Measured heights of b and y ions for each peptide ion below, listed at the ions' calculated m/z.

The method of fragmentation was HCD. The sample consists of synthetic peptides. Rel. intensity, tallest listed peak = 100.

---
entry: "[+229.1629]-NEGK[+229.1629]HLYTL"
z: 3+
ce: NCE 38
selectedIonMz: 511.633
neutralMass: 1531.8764
mz_values: [132.1019,233.1496,344.2131,396.2129,444.2712,473.2557,512.8007,530.2772,569.3427,650.8743]
intensity_values: [2,9,2,1,68,3,100,1,15,3]
assignment: ["y1","y2","b1","y3","b4^2","b2","b5^2","b3","b6^2","b7^2"]

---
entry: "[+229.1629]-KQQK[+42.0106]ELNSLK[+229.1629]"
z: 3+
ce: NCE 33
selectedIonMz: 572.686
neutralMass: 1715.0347
mz_values: [243.6655,307.6948,376.2757,392.7476,402.2631,457.2689,486.3238,489.3598,513.8109,576.3918,614.3823,679.8957,690.4348,784.4879,803.5188,913.5305,932.5614,1026.6145,1102.6670]
intensity_values: [2,5,100,60,3,31,59,65,9,71,46,16,83,11,30,19,19,4,3]
assignment: ["b2^2","b3^2","y1","b4^2","y5^2","b5^2","b2","y2","b6^2","y3","b3","y9^2","y4","b4","y5","b5","y6","b6","y7"]

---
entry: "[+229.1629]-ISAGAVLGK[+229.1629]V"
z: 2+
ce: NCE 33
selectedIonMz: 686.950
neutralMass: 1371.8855
mz_values: [343.2543,430.2863,475.3441,501.3234,532.3656,558.3448,628.4105,629.3820,645.4497,728.4504,744.5181,815.5552,841.5345,872.5767,898.5559,943.6138,1030.6458]
intensity_values: [100,33,11,27,43,14,65,24,32,24,13,6,13,15,3,10,37]
assignment: ["b1","b2","y2","b3","y3","b4","b9^2","b5","y4","b6","y5","y6","b7","y7","b8","y8","y9"]

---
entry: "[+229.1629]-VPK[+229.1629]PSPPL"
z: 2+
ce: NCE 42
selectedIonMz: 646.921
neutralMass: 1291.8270
mz_values: [229.1547,326.2074,329.2386,413.2395,426.2914,440.8047,484.3207,510.2922,532.8470,783.5493,867.5501,964.6029,967.6341]
intensity_values: [61,100,83,3,4,2,39,8,2,8,5,18,3]
assignment: ["y2","y3","b1","y4","b2","b4^2","b5^2","y5","b6^2","b3","y6","y7","b5"]

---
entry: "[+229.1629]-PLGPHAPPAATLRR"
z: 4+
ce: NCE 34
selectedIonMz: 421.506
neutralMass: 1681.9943
mz_values: [175.1190,294.5154,327.2230,331.2201,344.2166,363.8807,366.2237,392.7430,396.2316,401.7423,415.2388,440.3070,441.2694,450.2687,476.7880,497.3285,534.3136,545.3174,593.8438,594.3813,616.3889,622.3546,678.8966,687.4260,731.4402,784.4788,802.4773,881.5316]
intensity_values: [21,6,1,1,4,4,48,46,3,14,1,7,100,6,45,86,3,10,1,12,2,2,1,3,4,7,3,2]
assignment: ["y1","y8^3","b1","y2","y6^2","y10^3","b5^2","y7^2","y11^3","b6^2","y12^3","b2","y8^2","b7^2","y9^2","b3","b9^2","y10^2","y11^2","b4","y5","y12^2","y13^2","y6","b5","y7","b6","y8"]

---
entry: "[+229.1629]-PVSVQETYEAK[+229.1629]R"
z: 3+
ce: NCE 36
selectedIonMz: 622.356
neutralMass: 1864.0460
mz_values: [175.1190,302.2106,426.2914,498.7874,513.3234,563.3087,603.4139,612.3918,627.3380,676.8722,720.3882,732.4565,740.4504,769.9224,845.9744,869.4930,895.5199,970.5406,996.5676,1125.6101,1253.6687,1262.6466,1352.7372,1439.7692,1538.8376]
intensity_values: [100,39,28,83,48,4,15,41,22,13,52,11,46,24,57,54,13,22,20,26,33,17,13,26,9]
assignment: ["y1","y3^2","b2","y6^2","b3","y7^2","y3","b4","y8^2","y9^2","y10^2","y4","b5","y11^2","b11^2","b6","y5","b7","y6","y7","y8","b9","y9","y10","y11"]

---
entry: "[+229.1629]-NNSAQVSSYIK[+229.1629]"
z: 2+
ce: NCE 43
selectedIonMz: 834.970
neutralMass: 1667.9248
mz_values: [344.2131,376.2757,458.2561,489.3598,545.2881,616.3252,652.4232,739.4551,744.3838,826.4872,843.4522,925.5556,930.4843,1017.5162,1053.6141,1180.5796]
intensity_values: [55,100,40,32,58,52,17,15,81,25,22,7,13,9,3,2]
assignment: ["b1","y1","b2","y2","b3","b4","y3","y4","b5","y5","b6","y6","b7","b8","y7","b9"]

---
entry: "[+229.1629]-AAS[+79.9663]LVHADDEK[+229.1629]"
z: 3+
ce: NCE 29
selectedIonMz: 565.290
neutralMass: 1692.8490
mz_values: [301.2073,372.2444,376.2757,444.7307,472.2378,480.2493,505.3183,521.7720,537.7628,578.3140,595.2762,620.3453,735.3722,751.3953,806.4093,943.4683]
intensity_values: [3,4,19,22,100,7,27,3,8,11,5,25,51,16,66,6]
assignment: ["b1","b2","y1","b6^2","y6^2","b7^2","y2","y7^2","b8^2","y8^2","b9^2","y3","y4","b5","y5","y6"]

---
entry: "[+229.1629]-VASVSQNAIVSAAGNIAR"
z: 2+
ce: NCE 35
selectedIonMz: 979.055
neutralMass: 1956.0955
mz_values: [175.1190,246.1561,329.2386,400.2757,487.3078,586.3762,672.3787,673.4082,759.4108,801.4668,858.4792,915.5097,971.5632,986.5468,1042.6003,1099.6309,1156.6433,1198.6993,1284.7019,1285.7313,1371.7339,1427.8055,1470.8024,1557.8344,1628.8715]
intensity_values: [50,11,96,68,82,46,21,32,43,18,43,50,36,57,36,25,43,18,25,25,100,14,36,43,96]
assignment: ["y1","y2","b1","b2","b3","b4","y7","b5","y8","b6","y9","b7","y10","b8","y11","b9","y12","b10","y13","b11","y14","b13","y15","y16","y17"]

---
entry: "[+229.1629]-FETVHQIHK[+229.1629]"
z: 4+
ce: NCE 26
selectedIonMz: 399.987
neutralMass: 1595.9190
mz_values: [257.1710,297.8503,330.8730,364.5556,376.2757,377.2386,377.7423,407.8908,422.2318,446.2717,486.2610,495.8059,506.2812,513.3347,542.8030,546.3298,607.3289,626.4187,706.3973,754.4773]
intensity_values: [13,34,4,8,56,13,13,7,7,100,21,18,33,20,12,5,50,16,11,4]
assignment: ["y2^2","y5^3","y6^3","y7^3","y1","b1","y4^2","b8^3","b5^2","y5^2","b6^2","y6^2","b2","y2","b7^2","y7^2","b3","y3","b4","y4"]

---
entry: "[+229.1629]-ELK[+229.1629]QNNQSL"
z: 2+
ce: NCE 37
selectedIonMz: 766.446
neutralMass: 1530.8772
mz_values: [132.1019,219.1339,347.1925,359.2128,472.2969,479.3103,536.3318,593.3532,657.3825,700.8986,829.5547,957.6133,1060.5948,1071.6562,1173.6790,1185.6992]
intensity_values: [3,4,4,58,24,22,47,69,100,58,17,8,12,8,13,6]
assignment: ["y1","y2","y3","b1","b2","b4^2","b5^2","b6^2","b7^2","b8^2","b3","b4","y7","b5","y8","b6"]